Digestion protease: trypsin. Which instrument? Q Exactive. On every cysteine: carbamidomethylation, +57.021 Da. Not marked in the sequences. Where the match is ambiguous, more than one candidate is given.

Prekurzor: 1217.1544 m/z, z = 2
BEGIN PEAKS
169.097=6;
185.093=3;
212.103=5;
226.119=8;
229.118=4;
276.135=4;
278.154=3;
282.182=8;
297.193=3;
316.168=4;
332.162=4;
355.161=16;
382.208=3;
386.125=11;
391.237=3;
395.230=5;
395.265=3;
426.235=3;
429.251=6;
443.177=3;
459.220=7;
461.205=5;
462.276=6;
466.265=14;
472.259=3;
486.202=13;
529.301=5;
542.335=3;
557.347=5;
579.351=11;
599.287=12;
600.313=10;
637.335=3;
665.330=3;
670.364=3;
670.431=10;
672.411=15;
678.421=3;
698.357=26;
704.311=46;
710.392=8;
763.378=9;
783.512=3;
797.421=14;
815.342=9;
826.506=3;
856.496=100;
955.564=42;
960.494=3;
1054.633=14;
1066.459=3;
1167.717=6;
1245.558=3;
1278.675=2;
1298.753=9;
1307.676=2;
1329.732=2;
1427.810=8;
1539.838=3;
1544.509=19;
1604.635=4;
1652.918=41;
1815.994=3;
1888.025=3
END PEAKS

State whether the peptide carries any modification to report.
No, nothing to report.

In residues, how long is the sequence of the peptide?
It contains 23 residues.

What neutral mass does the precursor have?
2432.294 Da, found by subtracting 1.00728 from the m/z and multiplying the difference by 2.

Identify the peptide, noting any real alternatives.
GATLGFAYPQEMLVVPSPIAIMK
P(correct): 0.99
Lower-ranked matches: nothing close

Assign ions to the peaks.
{"int(PS)": 185.093, "b3-18": 212.103, "int(PQ)": 226.119, "int(GFA)": 276.135, "y2": 278.154, "int(PIA)": 282.182, "int(AIM)": 316.168, "int(AYP)": 332.162, "int(PQE)": 355.161, "b5-18": 382.208, "y3": 391.237, "int(PSPI)": 395.230, "int(PIAI)": 395.265, "int(IAIM)": 429.251, "y4": 462.276, "int(PSPIA)": 466.265, "int(PQEM)": 486.202, "int(PSPIAI)": 579.351, "int(PQEML)": 599.287, "b7-18": 600.313, "y6": 672.411, "int(PQEMLV)": 698.357, "b8-18": 763.378, "y8": 856.496, "y9": 955.564, "y10": 1054.633, "y11": 1167.717, "y12": 1298.753, "y13": 1427.810, "y15": 1652.918}

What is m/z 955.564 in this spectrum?
The identity of the m/z 955.564 peak is y9: the last 9 residues (VPSPIAIMK), charge 1+.

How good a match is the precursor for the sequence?
Taking 1217.1497 as the calculated m/z, the error equals +3.9 ppm.

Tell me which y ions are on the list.
y2, y3, y4, y6, y8, y9, y10, y11, y12, y13 and y15.